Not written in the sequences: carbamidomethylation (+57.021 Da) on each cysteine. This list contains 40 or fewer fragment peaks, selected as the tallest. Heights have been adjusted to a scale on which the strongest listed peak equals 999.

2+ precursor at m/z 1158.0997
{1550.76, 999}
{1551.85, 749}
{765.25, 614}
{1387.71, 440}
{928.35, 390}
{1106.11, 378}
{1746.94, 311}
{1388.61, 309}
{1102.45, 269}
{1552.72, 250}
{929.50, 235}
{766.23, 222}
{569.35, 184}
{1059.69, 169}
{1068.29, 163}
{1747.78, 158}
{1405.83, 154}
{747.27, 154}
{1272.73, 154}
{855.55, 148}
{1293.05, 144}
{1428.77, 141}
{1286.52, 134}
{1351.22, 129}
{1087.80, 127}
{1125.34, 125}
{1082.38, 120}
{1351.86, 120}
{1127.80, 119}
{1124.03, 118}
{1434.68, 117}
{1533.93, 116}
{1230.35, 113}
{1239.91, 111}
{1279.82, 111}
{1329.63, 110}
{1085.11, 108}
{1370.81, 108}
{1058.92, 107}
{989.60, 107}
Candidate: DKLVAKLSGFDNVYPVTGQTY
Posterior probability: 0.90
Mods: none
Monoisotopic mass: 2314.1845 Da
Precursor error: +0.1 ppm
Explained intensity: 59%
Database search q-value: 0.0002
Source protein: Adenylosuccinate lyase (ade8, O60105)
Order not fixed by the main ion series: D1-S8, G9-F10, D11-V13, P15-V16, T17-Y21
Assigned peaks: 1550.76 is b14+; 1551.85 is b14+ M+1; 765.25 is y7+; 1387.71 is b13+; 928.35 is y8+; 1746.94 is b16+; 1388.61 is b13+ M+1; 929.50 is y8+ M+1; 766.23 is y7+ M+1; 569.35 is y5+; 1059.69 is b10+; 1747.78 is b16+ M+1; 747.27 is y7-H2O+; 855.55 is b8+; 1370.81 is b13-NH3+

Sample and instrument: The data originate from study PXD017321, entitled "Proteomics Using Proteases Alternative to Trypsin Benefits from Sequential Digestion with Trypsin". Organism(s): Schizosaccharomyces pombe OY26. Sample conditions: strain: oy26; material: whole cell lysate; extract: in-gel digest with AspN. Proteolysis: Asp-N. Tandem mass spectra were obtained on LTQ Orbitrap Elite by means of CID fragmentation. The fragment scans are low resolution (about ±0.5 m/z).